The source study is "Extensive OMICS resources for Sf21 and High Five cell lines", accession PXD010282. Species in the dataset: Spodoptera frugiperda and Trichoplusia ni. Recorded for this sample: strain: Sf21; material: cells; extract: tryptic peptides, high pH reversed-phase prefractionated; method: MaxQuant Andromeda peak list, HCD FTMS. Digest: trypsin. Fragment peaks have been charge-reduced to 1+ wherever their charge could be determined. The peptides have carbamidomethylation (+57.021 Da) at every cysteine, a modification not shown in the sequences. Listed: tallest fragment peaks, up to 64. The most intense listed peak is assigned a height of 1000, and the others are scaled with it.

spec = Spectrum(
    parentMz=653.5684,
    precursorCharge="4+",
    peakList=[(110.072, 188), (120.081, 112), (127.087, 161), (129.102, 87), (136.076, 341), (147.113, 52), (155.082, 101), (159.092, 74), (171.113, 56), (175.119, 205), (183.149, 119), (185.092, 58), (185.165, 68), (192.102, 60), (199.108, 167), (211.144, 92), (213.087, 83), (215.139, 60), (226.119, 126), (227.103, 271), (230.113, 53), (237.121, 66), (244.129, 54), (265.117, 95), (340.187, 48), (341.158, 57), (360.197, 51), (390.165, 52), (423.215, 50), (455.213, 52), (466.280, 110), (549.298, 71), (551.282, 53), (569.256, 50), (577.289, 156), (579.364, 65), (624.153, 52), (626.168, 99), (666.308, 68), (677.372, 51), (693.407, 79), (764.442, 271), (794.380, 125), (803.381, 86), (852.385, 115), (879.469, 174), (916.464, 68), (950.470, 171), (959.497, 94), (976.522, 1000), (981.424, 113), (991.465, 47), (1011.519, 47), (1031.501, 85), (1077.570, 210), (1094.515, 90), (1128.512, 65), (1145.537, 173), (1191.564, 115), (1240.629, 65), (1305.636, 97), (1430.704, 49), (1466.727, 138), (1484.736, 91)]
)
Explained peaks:
y1 +R	175.119
y3 +YK	466.280
y4 +L	579.364
y5 +N	693.407
y6 +A	764.442
y7 +D	879.469
y8 +P	976.522
y9 +T	1077.570
y10 +Y	1240.629
y12 +PE	1466.727
b2 +GP	155.082
b3 +W	341.158
b5 +VH	577.289
b7 +PE	803.381
b8 +I	916.464
b9 +D	1031.501
b10 +N	1145.537
y8-NH3	959.497
b10-NH3	1128.512
a2	127.087
a5	549.298
internal-TP-CO	171.113
internal-PD-CO	185.092
internal-TP	199.108
internal-PD	213.087
internal-PE	227.103
internal-YT	265.117
internal-PEI	340.187
internal-PEY	390.165
internal-WVH	423.215
internal-PEID	455.213
internal-PEIDN	569.256
internal-PEIDNP	666.308
H immonium	110.072
Y immonium	136.076
W immonium	159.092
Proposed sequence: GPWVHPEIDNPEYTPDANLYKR
Match confidence: 0.99
Chemical formula: C119H171N31O36 | Share of listed intensity explained: 69% | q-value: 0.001 | From protein: Calreticulin (LOC118281274, A0A2H1WNA6) | Location: 287-308 | Species: Spodoptera frugiperda | Order not fixed by the main ion series: G1-P2, V4-H5, P6-E7, P11-E12, Y20-K21